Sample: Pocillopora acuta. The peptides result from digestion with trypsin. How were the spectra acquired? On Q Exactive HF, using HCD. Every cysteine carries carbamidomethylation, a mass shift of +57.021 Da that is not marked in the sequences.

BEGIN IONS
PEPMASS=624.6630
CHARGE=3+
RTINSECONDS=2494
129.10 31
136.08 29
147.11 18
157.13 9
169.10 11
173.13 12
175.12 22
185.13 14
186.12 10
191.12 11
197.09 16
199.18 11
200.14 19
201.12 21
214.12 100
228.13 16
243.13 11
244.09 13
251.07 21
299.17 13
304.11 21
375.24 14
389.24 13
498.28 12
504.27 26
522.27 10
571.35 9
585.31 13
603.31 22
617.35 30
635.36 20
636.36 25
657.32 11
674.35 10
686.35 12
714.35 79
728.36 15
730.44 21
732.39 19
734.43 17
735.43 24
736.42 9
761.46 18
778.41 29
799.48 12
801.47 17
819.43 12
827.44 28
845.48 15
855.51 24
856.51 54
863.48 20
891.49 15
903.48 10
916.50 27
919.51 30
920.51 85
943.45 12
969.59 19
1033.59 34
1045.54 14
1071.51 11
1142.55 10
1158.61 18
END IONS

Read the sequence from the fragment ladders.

The precursor's neutral mass is 1870.967 Da, given m/z 624.6630 and charge 3+.

y ions in order from the C-terminus, measured from water plus a proton (19.018):
y1 147.11: +128.09 = K
y3 389.24: +242.13 = a gap that may be E + L/I, or K + N (this step gives no order)
y4 504.27: +115.03 = D
y5 617.35: +113.08 = L/I
y6 730.44: +113.09 = L/I
y7 801.47: +71.03 = A
y8 916.50: +115.03 = D
y9 1045.54: +129.04 = E
Final y -> MH+: 826.43 = a gap, not read here

The b series is read from the N-terminus and starts from a proton (1.007):
b? 498.28: +497.27 = a gap, not read here
b? 585.31: +87.03 = S
b? 714.35: +129.04 = E
b? 827.44: +113.09 = L/I
b? 1071.51: +244.07 = a gap that may be D + E, or M(+15.99) + P (this step gives no order)
b? 1142.55: +71.04 = A

These singly charged ions give only part of the sequence: [497.27 Da]SELEDALLD[242.13 Da]K. Read L as L or I.

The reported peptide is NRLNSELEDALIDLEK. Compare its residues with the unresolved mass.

Gap 497.27 -> NRLN (497.271)
Gap 242.13 -> LE (242.127)
The peptide's calculated mass is 1870.964 Da.

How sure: very high, 99%
Annotation:
147.11 → y(1) +K
389.24 → y(3) +LE
504.27 → y(4) +D
617.35 → y(5) +I
730.44 → y(6) +L
801.47 → y(7) +A
916.50 → y(8) +D
1045.54 → y(9) +E
498.28 → b(4)
585.31 → b(5) +S
714.35 → b(6) +E
827.44 → b(7) +L
1071.51 → b(9) +ED
1142.55 → b(10) +A
129.10 → y(1)-H2O
Probably co-isolated: VNIGQVIM[Oxidation]SLR, 2+, precursor 623.35. Ions: y(1) 175.12, b(2) 214.12, y(3) 375.24, y(4) 522.27, y(5) 635.36, y(6) 734.43, y(8) 919.51